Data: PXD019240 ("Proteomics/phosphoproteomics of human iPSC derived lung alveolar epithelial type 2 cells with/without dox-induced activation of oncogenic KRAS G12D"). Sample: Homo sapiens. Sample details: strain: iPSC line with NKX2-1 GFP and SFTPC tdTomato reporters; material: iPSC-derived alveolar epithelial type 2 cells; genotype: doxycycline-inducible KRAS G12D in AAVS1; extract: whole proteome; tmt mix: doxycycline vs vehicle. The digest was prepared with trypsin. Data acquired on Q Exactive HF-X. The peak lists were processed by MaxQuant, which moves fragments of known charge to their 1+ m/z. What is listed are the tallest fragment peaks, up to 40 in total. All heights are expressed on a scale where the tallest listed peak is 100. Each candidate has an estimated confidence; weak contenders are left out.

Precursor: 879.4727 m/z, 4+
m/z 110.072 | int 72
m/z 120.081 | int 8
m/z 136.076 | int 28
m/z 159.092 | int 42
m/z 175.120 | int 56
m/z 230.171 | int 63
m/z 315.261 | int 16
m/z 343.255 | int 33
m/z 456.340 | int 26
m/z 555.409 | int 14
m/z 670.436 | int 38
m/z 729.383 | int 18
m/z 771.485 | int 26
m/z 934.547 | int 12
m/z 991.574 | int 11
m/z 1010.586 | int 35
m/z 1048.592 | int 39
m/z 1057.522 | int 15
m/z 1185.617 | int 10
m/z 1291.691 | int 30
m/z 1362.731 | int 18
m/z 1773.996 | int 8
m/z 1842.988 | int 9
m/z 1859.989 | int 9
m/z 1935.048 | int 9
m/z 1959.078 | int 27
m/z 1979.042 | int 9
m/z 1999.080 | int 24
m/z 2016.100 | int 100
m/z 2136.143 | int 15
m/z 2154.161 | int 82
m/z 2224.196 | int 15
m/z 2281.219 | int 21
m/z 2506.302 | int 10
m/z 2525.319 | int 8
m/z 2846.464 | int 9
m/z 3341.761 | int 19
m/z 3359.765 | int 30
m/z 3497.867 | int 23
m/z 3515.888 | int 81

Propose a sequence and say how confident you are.
#1 (tmt)-IIVDTYGGWGAHGGGAFSGK(tmt)DYTK(tmt)VDR - 99%

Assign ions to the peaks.
y1 175.120 | y6 1010.586 | y11 1773.996 | y14 1959.078 | y15 2016.100 | y17 2224.196 | y18 2281.219 | b1 343.255 | b2 456.340 | b3 555.409 | b4 670.436 | b5 771.485 | b6 934.547 | b7 991.574 | b8 1048.592 | b10 1291.691 | b11 1362.731 | y15-NH3 1999.080 | y16-NH3 2136.143 | y20-H2O 2506.302 | a1 315.261 | imm. H 110.072 | imm. F 120.081 | imm. Y 136.076 | imm. W 159.092 | tag ion 230.171

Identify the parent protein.
S-adenosylmethionine synthase isoform type-1 (MAT1A, Q00266), residues 266 to 292 (not unique: other genes encoding it, 1).

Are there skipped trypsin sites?
2, C-terminal to K20 and K24.